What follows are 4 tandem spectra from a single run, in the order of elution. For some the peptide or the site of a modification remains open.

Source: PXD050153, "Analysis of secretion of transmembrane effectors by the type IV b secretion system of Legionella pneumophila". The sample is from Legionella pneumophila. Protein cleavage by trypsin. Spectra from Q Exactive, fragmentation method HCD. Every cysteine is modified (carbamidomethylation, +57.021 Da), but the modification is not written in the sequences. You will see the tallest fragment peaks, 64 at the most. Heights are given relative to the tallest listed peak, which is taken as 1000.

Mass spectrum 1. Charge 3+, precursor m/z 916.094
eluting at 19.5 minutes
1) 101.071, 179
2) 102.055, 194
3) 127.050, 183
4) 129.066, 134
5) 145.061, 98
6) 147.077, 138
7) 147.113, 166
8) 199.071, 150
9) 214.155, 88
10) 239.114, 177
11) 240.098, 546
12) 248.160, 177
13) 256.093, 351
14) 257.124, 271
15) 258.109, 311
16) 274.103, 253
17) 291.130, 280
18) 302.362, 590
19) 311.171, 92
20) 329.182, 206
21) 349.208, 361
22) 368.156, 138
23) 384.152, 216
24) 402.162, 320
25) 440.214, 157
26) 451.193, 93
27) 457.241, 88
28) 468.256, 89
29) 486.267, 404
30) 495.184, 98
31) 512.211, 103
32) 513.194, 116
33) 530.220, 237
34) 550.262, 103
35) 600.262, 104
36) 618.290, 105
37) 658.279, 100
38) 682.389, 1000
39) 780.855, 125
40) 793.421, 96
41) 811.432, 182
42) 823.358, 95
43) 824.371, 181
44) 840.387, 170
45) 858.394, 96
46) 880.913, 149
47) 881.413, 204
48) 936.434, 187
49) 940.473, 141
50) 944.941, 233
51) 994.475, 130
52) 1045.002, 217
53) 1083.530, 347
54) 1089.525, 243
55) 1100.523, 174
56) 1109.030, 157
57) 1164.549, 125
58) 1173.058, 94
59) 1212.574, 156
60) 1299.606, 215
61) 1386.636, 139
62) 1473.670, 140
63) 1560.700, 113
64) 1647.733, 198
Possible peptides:
- GSEQQQTVQLSSSSSEE(me)EEPVHTTK - 85%
- something else - 15%
Assignments:
1) 101.071, 179 (Q immonium)
2) 102.055, 194 (E immonium)
3) 127.050, 183 (b2-H2O)
4) 129.066, 134 (none)
5) 145.061, 98 (b2)
6) 147.077, 138 (none)
7) 147.113, 166 (y1)
8) 199.071, 150 (none)
9) 214.155, 88 (none)
10) 239.114, 177 (internal HT)
11) 240.098, 546 (internal EQ-H2O)
12) 248.160, 177 (y2)
13) 256.093, 351 (b3-H2O)
14) 257.124, 271 (internal QQ)
15) 258.109, 311 (internal EQ)
16) 274.103, 253 (b3)
17) 291.130, 280 (none)
18) 302.362, 590 (none)
19) 311.171, 92 (internal QTV-H2O)
20) 329.182, 206 (internal QTV)
21) 349.208, 361 (y3)
22) 368.156, 138 (none)
23) 384.152, 216 (b4-H2O)
24) 402.162, 320 (b4)
25) 440.214, 157 (none)
26) 451.193, 93 (none)
27) 457.241, 88 (internal QQTV)
28) 468.256, 89 (y4-H2O)
29) 486.267, 404 (y4)
30) 495.184, 98 (none)
31) 512.211, 103 (b5-H2O)
32) 513.194, 116 (b5-NH3)
33) 530.220, 237 (b5)
34) 550.262, 103 (none)
35) 600.262, 104 (none)
36) 618.290, 105 (none)
37) 658.279, 100 (b6)
38) 682.389, 1000 (y6)
39) 780.855, 125 (y14^2)
40) 793.421, 96 (y7-H2O)
41) 811.432, 182 (y7)
42) 823.358, 95 (none)
43) 824.371, 181 (y15^2)
44) 840.387, 170 (b8-H2O)
45) 858.394, 96 (b8)
46) 880.913, 149 (y16^2)
47) 881.413, 204 (y16^2 M+1)
48) 936.434, 187 (y17-NH3^2)
49) 940.473, 141 (y8)
50) 944.941, 233 (y17^2)
51) 994.475, 130 (y18^2)
52) 1045.002, 217 (y19^2)
53) 1083.530, 347 (y9)
54) 1089.525, 243 (none)
55) 1100.523, 174 (y20-NH3^2)
56) 1109.030, 157 (y20^2)
57) 1164.549, 125 (y21-NH3^2)
58) 1173.058, 94 (y21^2)
59) 1212.574, 156 (y10)
60) 1299.606, 215 (y11)
61) 1386.636, 139 (y12)
62) 1473.670, 140 (y13)
63) 1560.700, 113 (y14)
64) 1647.733, 198 (y15)

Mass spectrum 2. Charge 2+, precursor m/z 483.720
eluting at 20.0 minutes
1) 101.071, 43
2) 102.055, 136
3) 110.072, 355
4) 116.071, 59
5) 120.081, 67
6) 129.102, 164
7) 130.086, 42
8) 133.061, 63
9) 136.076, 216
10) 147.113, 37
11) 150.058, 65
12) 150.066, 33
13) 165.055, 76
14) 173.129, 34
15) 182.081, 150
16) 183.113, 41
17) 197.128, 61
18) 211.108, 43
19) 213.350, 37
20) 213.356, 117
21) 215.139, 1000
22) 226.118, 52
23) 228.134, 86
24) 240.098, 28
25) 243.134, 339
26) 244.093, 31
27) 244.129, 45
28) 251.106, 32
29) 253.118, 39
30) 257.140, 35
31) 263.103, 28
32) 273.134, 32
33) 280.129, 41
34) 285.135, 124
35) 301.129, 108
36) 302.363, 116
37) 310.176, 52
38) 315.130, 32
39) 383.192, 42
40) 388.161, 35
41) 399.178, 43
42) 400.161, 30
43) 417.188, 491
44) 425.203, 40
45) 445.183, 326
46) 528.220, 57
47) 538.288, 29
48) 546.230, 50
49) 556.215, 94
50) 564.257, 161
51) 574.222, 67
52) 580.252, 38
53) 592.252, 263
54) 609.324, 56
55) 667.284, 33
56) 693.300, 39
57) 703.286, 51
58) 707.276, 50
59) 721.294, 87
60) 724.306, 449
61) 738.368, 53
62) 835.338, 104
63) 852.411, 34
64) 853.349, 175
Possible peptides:
- LEGSYHFN - 99%
Assignments:
1) 101.071, 43 (none)
2) 102.055, 136 (E immonium)
3) 110.072, 355 (H immonium)
4) 116.071, 59 (none)
5) 120.081, 67 (F immonium)
6) 129.102, 164 (none)
7) 130.086, 42 (none)
8) 133.061, 63 (y1)
9) 136.076, 216 (Y immonium)
10) 147.113, 37 (none)
11) 150.058, 65 (none)
12) 150.066, 33 (none)
13) 165.055, 76 (none)
14) 173.129, 34 (none)
15) 182.081, 150 (none)
16) 183.113, 41 (none)
17) 197.128, 61 (none)
18) 211.108, 43 (none)
19) 213.350, 37 (none)
20) 213.356, 117 (none)
21) 215.139, 1000 (a2)
22) 226.118, 52 (none)
23) 228.134, 86 (none)
24) 240.098, 28 (none)
25) 243.134, 339 (b2)
26) 244.093, 31 (none)
27) 244.129, 45 (none)
28) 251.106, 32 (none)
29) 253.118, 39 (none)
30) 257.140, 35 (internal HF-CO)
31) 263.103, 28 (y2-NH3)
32) 273.134, 32 (internal YH-CO)
33) 280.129, 41 (y2)
34) 285.135, 124 (internal HF)
35) 301.129, 108 (internal YH)
36) 302.363, 116 (none)
37) 310.176, 52 (none)
38) 315.130, 32 (none)
39) 383.192, 42 (none)
40) 388.161, 35 (internal SYH)
41) 399.178, 43 (y3-H2O)
42) 400.161, 30 (y3-NH3)
43) 417.188, 491 (y3)
44) 425.203, 40 (none)
45) 445.183, 326 (internal GSYH)
46) 528.220, 57 (none)
47) 538.288, 29 (none)
48) 546.230, 50 (none)
49) 556.215, 94 (none)
50) 564.257, 161 (none)
51) 574.222, 67 (none)
52) 580.252, 38 (y4)
53) 592.252, 263 (none)
54) 609.324, 56 (none)
55) 667.284, 33 (y5)
56) 693.300, 39 (none)
57) 703.286, 51 (none)
58) 707.276, 50 (y6-NH3)
59) 721.294, 87 (none)
60) 724.306, 449 (y6)
61) 738.368, 53 (none)
62) 835.338, 104 (y7-H2O)
63) 852.411, 34 (none)
64) 853.349, 175 (y7)

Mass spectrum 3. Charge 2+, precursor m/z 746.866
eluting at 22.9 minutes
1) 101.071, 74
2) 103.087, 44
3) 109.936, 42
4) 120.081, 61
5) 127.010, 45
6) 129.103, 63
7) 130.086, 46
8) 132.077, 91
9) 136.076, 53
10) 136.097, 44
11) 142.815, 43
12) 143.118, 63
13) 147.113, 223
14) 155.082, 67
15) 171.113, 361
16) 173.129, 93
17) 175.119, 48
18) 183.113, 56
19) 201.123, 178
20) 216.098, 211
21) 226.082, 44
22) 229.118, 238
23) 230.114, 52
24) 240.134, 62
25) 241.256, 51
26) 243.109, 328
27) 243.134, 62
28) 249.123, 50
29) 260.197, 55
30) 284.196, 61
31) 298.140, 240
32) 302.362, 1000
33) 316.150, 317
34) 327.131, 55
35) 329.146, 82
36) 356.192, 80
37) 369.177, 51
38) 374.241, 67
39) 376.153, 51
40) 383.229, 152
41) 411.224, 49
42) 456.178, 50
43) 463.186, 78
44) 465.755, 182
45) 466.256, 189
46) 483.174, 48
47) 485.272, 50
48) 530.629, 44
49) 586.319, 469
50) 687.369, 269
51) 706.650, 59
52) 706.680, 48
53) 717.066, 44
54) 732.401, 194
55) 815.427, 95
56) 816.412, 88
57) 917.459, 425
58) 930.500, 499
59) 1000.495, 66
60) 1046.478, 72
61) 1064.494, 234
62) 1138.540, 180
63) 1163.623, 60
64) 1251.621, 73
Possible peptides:
- LN(deam)SLM(ox)TETPDNIK - 90%
Assignments:
1) 101.071, 74 (none)
2) 103.087, 44 (none)
3) 109.936, 42 (none)
4) 120.081, 61 (none)
5) 127.010, 45 (none)
6) 129.103, 63 (y1-H2O)
7) 130.086, 46 (y1-NH3)
8) 132.077, 91 (none)
9) 136.076, 53 (none)
10) 136.097, 44 (none)
11) 142.815, 43 (none)
12) 143.118, 63 (none)
13) 147.113, 223 (y1)
14) 155.082, 67 (none)
15) 171.113, 361 (none)
16) 173.129, 93 (none)
17) 175.119, 48 (none)
18) 183.113, 56 (none)
19) 201.123, 178 (a2)
20) 216.098, 211 (none)
21) 226.082, 44 (none)
22) 229.118, 238 (b2)
23) 230.114, 52 (none)
24) 240.134, 62 (none)
25) 241.256, 51 (none)
26) 243.109, 328 (none)
27) 243.134, 62 (none)
28) 249.123, 50 (none)
29) 260.197, 55 (y2)
30) 284.196, 61 (none)
31) 298.140, 240 (b3-H2O)
32) 302.362, 1000 (none)
33) 316.150, 317 (b3)
34) 327.131, 55 (internal PDN)
35) 329.146, 82 (none)
36) 356.192, 80 (none)
37) 369.177, 51 (none)
38) 374.241, 67 (y3)
39) 376.153, 51 (none)
40) 383.229, 152 (none)
41) 411.224, 49 (b4-H2O)
42) 456.178, 50 (none)
43) 463.186, 78 (internal N(deam)SLM(ox))
44) 465.755, 182 (none)
45) 466.256, 189 (none)
46) 483.174, 48 (none)
47) 485.272, 50 (none)
48) 530.629, 44 (none)
49) 586.319, 469 (y5)
50) 687.369, 269 (y6)
51) 706.650, 59 (none)
52) 706.680, 48 (none)
53) 717.066, 44 (none)
54) 732.401, 194 (none)
55) 815.427, 95 (none)
56) 816.412, 88 (y7)
57) 917.459, 425 (y8)
58) 930.500, 499 (none)
59) 1000.495, 66 (y9-CH4SO)
60) 1046.478, 72 (y9-H2O)
61) 1064.494, 234 (y9)
62) 1138.540, 180 (none)
63) 1163.623, 60 (none)
64) 1251.621, 73 (none)

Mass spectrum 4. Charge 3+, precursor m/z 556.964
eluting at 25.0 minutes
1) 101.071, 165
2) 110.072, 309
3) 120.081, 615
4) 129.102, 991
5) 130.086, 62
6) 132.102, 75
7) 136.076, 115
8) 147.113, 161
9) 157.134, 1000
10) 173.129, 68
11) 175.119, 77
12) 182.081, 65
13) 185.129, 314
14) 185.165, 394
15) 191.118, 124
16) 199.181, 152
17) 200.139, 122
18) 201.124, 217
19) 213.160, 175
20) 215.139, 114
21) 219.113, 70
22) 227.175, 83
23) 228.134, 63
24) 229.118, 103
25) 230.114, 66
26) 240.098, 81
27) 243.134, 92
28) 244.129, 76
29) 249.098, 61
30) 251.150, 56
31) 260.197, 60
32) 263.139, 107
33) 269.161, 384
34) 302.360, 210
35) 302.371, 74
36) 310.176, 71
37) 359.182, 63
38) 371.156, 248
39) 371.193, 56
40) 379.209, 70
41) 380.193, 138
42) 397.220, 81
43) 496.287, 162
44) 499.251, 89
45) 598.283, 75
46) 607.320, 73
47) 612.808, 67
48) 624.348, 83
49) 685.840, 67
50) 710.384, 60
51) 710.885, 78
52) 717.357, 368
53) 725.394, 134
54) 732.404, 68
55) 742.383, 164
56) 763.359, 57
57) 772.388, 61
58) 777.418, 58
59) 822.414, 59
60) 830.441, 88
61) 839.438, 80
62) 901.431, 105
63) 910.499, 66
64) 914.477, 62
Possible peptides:
- AIIEQQAHEIQM(ox)LK at M+1 - 35%
- AILEQQAHEIQM(ox)LK at M+1 - 35%
- something else - 30%
Assignments under the best match:
1) 101.071, 165 (Q immonium)
2) 110.072, 309 (H immonium)
3) 120.081, 615 (none)
4) 129.102, 991 (y1-H2O)
5) 130.086, 62 (y1-NH3)
6) 132.102, 75 (none)
7) 136.076, 115 (none)
8) 147.113, 161 (y1)
9) 157.134, 1000 (a2)
10) 173.129, 68 (none)
11) 175.119, 77 (none)
12) 182.081, 65 (none)
13) 185.129, 314 (b2)
14) 185.165, 394 (none)
15) 191.118, 124 (none)
16) 199.181, 152 (none)
17) 200.139, 122 (none)
18) 201.124, 217 (none)
19) 213.160, 175 (none)
20) 215.139, 114 (none)
21) 219.113, 70 (none)
22) 227.175, 83 (none)
23) 228.134, 63 (none)
24) 229.118, 103 (none)
25) 230.114, 66 (none)
26) 240.098, 81 (none)
27) 243.134, 92 (none)
28) 244.129, 76 (none)
29) 249.098, 61 (none)
30) 251.150, 56 (none)
31) 260.197, 60 (y2)
32) 263.139, 107 (none)
33) 269.161, 384 (none)
34) 302.360, 210 (none)
35) 302.371, 74 (none)
36) 310.176, 71 (none)
37) 359.182, 63 (none)
38) 371.156, 248 (none)
39) 371.193, 56 (internal IEQ)
40) 379.209, 70 (none)
41) 380.193, 138 (internal HEI)
42) 397.220, 81 (none)
43) 496.287, 162 (none)
44) 499.251, 89 (internal IEQQ)
45) 598.283, 75 (none)
46) 607.320, 73 (none)
47) 612.808, 67 (y10-NH3^2)
48) 624.348, 83 (none)
49) 685.840, 67 (y11^2)
50) 710.384, 60 (y12-CH4SO^2)
51) 710.885, 78 (y12-CH4SO^2 M+1)
52) 717.357, 368 (none)
53) 725.394, 134 (none)
54) 732.404, 68 (none)
55) 742.383, 164 (y12^2)
56) 763.359, 57 (none)
57) 772.388, 61 (none)
58) 777.418, 58 (y6)
59) 822.414, 59 (none)
60) 830.441, 88 (none)
61) 839.438, 80 (none)
62) 901.431, 105 (none)
63) 910.499, 66 (none)
64) 914.477, 62 (y7)